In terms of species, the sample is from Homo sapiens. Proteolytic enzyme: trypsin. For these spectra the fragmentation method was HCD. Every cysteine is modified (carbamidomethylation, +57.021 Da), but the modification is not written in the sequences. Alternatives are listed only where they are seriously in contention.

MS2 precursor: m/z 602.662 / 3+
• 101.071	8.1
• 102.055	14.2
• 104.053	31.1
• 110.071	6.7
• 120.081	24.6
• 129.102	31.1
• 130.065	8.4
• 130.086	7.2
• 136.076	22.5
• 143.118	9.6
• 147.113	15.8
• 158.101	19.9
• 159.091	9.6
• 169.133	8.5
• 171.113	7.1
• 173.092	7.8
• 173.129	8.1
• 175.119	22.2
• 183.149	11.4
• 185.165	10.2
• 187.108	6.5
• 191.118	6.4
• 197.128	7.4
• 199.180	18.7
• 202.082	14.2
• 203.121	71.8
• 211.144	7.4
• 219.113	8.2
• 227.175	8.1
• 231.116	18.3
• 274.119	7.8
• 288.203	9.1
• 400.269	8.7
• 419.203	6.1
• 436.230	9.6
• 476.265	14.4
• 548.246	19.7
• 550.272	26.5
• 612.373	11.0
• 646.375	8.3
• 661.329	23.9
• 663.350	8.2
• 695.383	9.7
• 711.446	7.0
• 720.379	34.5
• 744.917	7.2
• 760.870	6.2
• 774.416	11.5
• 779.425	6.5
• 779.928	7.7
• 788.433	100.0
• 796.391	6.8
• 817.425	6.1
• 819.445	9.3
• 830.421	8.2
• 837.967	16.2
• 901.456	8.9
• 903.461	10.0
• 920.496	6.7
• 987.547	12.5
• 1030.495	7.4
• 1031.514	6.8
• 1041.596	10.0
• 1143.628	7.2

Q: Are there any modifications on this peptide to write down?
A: No modification to report.

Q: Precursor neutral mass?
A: The value is 1804.964 Da, the product of (m/z − 1.00728) and 3.

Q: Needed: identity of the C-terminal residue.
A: The residue is arginine (R).

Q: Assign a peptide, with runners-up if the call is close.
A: MVSVARELTVGINGFGR [very high, 99%]

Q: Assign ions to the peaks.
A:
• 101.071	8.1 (unknown)
• 102.055	14.2 (imm(E))
• 104.053	31.1 (imm(M))
• 110.071	6.7 (unknown)
• 120.081	24.6 (imm(F))
• 129.102	31.1 (unknown)
• 130.065	8.4 (unknown)
• 130.086	7.2 (unknown)
• 136.076	22.5 (unknown)
• 143.118	9.6 (internal VA-CO)
• 147.113	15.8 (unknown)
• 158.101	19.9 (unknown)
• 159.091	9.6 (unknown)
• 169.133	8.5 (unknown)
• 171.113	7.1 (internal VA)
• 173.092	7.8 (unknown)
• 173.129	8.1 (unknown)
• 175.119	22.2 (y1)
• 183.149	11.4 (unknown)
• 185.165	10.2 (unknown)
• 187.108	6.5 (internal VS)
• 191.118	6.4 (unknown)
• 197.128	7.4 (unknown)
• 199.180	18.7 (unknown)
• 202.082	14.2 (unknown)
• 203.121	71.8 (a2)
• 211.144	7.4 (unknown)
• 219.113	8.2 (unknown)
• 227.175	8.1 (unknown)
• 231.116	18.3 (b2)
• 274.119	7.8 (unknown)
• 288.203	9.1 (unknown)
• 400.269	8.7 (unknown)
• 419.203	6.1 (y4-NH3)
• 436.230	9.6 (y4)
• 476.265	14.4 (unknown)
• 548.246	19.7 (unknown)
• 550.272	26.5 (y5)
• 612.373	11.0 (unknown)
• 646.375	8.3 (unknown)
• 661.329	23.9 (unknown)
• 663.350	8.2 (unknown)
• 695.383	9.7 (y13^2)
• 711.446	7.0 (unknown)
• 720.379	34.5 (y7)
• 744.917	7.2 (y14^2)
• 760.870	6.2 (unknown)
• 774.416	11.5 (unknown)
• 779.425	6.5 (y15-H2O^2)
• 779.928	7.7 (y15-NH3^2)
• 788.433	100.0 (y15^2)
• 796.391	6.8 (unknown)
• 817.425	6.1 (unknown)
• 819.445	9.3 (y8)
• 830.421	8.2 (unknown)
• 837.967	16.2 (y16^2)
• 901.456	8.9 (unknown)
• 903.461	10.0 (y9-NH3)
• 920.496	6.7 (y9)
• 987.547	12.5 (unknown)
• 1030.495	7.4 (unknown)
• 1031.514	6.8 (unknown)
• 1041.596	10.0 (unknown)
• 1143.628	7.2 (b11)

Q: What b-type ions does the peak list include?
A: b2 and b11.